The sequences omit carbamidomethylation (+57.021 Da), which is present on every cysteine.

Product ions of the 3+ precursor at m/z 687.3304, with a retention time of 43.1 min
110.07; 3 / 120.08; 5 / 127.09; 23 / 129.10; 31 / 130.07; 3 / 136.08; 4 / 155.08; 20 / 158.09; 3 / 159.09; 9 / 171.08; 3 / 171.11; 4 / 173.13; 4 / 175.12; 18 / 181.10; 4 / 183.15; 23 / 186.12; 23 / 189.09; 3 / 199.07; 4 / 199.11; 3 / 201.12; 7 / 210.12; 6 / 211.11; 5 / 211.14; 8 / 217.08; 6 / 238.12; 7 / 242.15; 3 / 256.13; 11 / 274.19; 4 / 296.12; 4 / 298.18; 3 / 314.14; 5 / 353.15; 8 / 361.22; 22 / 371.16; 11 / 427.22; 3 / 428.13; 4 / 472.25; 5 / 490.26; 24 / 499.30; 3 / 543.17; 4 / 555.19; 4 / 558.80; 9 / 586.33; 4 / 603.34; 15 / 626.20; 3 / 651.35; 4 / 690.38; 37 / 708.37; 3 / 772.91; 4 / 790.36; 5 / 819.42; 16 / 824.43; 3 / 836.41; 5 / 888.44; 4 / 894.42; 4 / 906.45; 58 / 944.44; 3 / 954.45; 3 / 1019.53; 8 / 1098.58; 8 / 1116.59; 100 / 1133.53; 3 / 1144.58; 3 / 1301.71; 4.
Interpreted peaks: {"y1 +R": 175.12, "y2 +V": 274.19, "y3 +S": 361.22, "y4 +E": 490.26, "y5 +L": 603.34, "y6 +S": 690.38, "y7 +E": 819.42, "y8 +S": 906.45, "y9 +I": 1019.53, "y10 +P": 1116.59, "y10 2+": 558.80, "y12 +GK": 1301.71, "y12 2+": 651.35, "y14 2+ +GW": 772.91, "y1-NH3": 158.09, "y4-H2O": 472.25, "y8-H2O": 888.44, "y10-H2O": 1098.58, "b5-H2O": 555.19, "int(IS-CO)": 173.13, "int(PI-CO)": 183.15, "int(GK)": 186.12, "int(TD-CO)": 189.09, "int(TD-H2O)": 199.07, "int(IS)": 201.12, "int(PI)": 211.14, "int(TD)": 217.08, "int(PIS)": 298.18, "int(PISE)": 427.22, "immonium W": 159.09}
Best match: (+42.01)-PTDCGWGKPISESLESVR
Assignment confidence: very high, 98%
Monoisotopic mass: 2058.9681 Da
Bonds covered: 12 of 17

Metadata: In terms of species, the sample is from Homo sapiens. Tandem mass spectra were obtained by HCD.